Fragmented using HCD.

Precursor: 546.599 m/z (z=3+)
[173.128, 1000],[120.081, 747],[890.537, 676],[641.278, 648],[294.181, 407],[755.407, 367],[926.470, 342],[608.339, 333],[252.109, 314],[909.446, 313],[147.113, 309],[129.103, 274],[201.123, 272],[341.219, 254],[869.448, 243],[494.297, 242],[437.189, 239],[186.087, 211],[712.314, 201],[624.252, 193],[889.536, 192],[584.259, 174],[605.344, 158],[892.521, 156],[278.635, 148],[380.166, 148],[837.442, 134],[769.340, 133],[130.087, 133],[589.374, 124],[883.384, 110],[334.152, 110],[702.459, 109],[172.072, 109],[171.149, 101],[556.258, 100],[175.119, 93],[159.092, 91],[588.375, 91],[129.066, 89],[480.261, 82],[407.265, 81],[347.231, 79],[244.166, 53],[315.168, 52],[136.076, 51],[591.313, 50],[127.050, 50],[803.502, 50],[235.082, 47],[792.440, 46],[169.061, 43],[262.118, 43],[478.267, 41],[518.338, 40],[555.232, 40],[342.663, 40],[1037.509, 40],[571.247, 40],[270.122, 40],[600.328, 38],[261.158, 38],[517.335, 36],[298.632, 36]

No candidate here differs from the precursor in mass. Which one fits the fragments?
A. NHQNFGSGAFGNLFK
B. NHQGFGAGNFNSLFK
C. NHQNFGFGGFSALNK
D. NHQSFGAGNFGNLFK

B; NHQGFGAGNFNSLFK. Tally of matched b and y ions: 7 for A, 16 for B, 5 for C and 6 for D.

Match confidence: 99%
Fragment ions: internal SL-28 at 173.128, immonium F at 120.081, b(6) at 641.278, y(2) at 294.181, y(6) at 755.407, y(8) at 926.470, y(5) at 608.339, b(2) at 252.109, y(8)-17 at 909.446, y(1) at 147.113, y(1)-18 at 129.103, internal SL at 201.123, y(7) at 869.448, y(4) at 494.297, b(4) at 437.189, internal QG at 186.087, b(7) at 712.314, b(6)-17 at 624.252, b(5) at 584.259, b(3) at 380.166, b(8) at 769.340, y(1)-17 at 130.087, b(9) at 883.384, internal GN at 172.072, internal GA at 129.066, y(3) at 407.265, internal NSL at 315.168, y(5)-17 at 591.313, b(2)-17 at 235.082, internal NF at 262.118, y(10)-17 at 1037.509, internal LF at 261.158